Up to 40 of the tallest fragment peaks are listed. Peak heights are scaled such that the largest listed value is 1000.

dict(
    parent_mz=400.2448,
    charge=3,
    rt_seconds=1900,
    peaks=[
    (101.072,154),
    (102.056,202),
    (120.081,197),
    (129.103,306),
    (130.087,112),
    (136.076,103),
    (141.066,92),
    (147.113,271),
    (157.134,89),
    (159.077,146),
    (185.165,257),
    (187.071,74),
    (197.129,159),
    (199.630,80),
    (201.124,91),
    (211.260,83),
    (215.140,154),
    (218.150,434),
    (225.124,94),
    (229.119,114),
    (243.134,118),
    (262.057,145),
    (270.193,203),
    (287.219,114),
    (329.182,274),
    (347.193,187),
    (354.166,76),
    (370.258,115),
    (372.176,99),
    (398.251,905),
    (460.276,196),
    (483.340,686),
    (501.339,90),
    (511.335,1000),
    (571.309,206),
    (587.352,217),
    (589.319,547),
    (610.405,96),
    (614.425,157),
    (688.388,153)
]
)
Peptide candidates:
* RIQLVEIEAK (99%)
Modified residues: none
Monoisotopic mass: 1197.7081 Da
Explained intensity: 78%
Cleavages seen: 8 of 9
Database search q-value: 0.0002
Observed mass: 1197.713 Da
Residues whose order the peaks leave open: R1-I2
Ions assigned:
y1 147.11
y2 218.15
y3 347.19
y4 460.28
y5 589.32
y6 688.39
b2 270.19
b3 398.25
b3(2+) 199.63
b4 511.34
b5 610.41
y1-H2O 129.10
y1-NH3 130.09
y2-NH3 201.12
y3-H2O 329.18
y5-H2O 571.31
a3 370.26
a4 483.34
internal-EI-CO 215.14
internal-EI-H2O 225.12
internal-VE 229.12
internal-EI 243.13
internal-EIE-H2O 354.17
internal-EIE 372.18
imm. Q 101.07
imm. E 102.06

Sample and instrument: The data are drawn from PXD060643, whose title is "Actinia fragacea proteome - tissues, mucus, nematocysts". Species: Actinia fragacea. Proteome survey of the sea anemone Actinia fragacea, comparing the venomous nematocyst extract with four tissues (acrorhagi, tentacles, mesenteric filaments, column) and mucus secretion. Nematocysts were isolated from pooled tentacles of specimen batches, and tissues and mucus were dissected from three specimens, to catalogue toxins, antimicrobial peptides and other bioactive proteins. Sample conditions: extract: SDT buffer protein extract, trypsin digest. The digest was prepared with trypsin. Instrument and fragmentation method: Q Exactive HF, HCD.